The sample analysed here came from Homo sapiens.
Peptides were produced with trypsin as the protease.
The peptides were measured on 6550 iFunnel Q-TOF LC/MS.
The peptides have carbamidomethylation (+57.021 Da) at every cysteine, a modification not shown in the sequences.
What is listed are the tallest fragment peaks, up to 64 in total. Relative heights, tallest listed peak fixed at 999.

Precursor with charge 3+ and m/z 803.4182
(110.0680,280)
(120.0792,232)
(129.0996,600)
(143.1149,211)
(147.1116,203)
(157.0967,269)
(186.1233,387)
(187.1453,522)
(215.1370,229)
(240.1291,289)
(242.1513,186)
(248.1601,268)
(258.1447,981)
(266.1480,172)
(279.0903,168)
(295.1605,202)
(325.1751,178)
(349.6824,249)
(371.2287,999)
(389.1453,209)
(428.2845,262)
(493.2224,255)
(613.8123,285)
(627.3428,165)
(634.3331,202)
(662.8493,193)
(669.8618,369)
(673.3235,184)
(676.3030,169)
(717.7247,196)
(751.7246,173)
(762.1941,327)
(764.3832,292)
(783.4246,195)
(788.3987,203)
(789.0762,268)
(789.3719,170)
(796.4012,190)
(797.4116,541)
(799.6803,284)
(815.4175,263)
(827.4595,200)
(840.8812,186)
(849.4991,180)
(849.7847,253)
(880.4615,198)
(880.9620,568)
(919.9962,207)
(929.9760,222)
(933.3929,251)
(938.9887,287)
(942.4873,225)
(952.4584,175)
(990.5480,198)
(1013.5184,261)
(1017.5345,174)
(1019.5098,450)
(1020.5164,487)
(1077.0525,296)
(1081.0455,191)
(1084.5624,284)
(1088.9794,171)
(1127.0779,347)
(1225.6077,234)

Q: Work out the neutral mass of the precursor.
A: Subtract 1.00728 from the m/z and multiply the result by 3: 2407.233 Da.

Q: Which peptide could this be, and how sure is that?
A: [+43.0058]-LTLYDIAHTPGVAADLSHIETK
Match confidence: 85%

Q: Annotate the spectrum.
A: y1 (147.1116) | b1 (157.0967) | internal VAA (242.1513) | y2 (248.1601) | b2 (258.1447) | b3 (371.2287) | y5 (627.3428) | b12(2+) (662.8493) | y15(2+) (788.3987) | precursor-H2O(3+) (797.4116) | b7-H2O (815.4175) | y7 (827.4595) | y17(2+) (880.4615) | y8 (942.4873) | y9 (1013.5184) | y19(2+) (1019.5098) | b20(2+) (1081.0455) | y10 (1084.5624) | b11 (1225.6077)

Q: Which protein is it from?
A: Malate dehydrogenase, mitochondrial (MDH2, P40926), residues 53 to 74.

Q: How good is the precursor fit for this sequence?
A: Since the calculated m/z is 803.4201, the error works out to -2.3 ppm.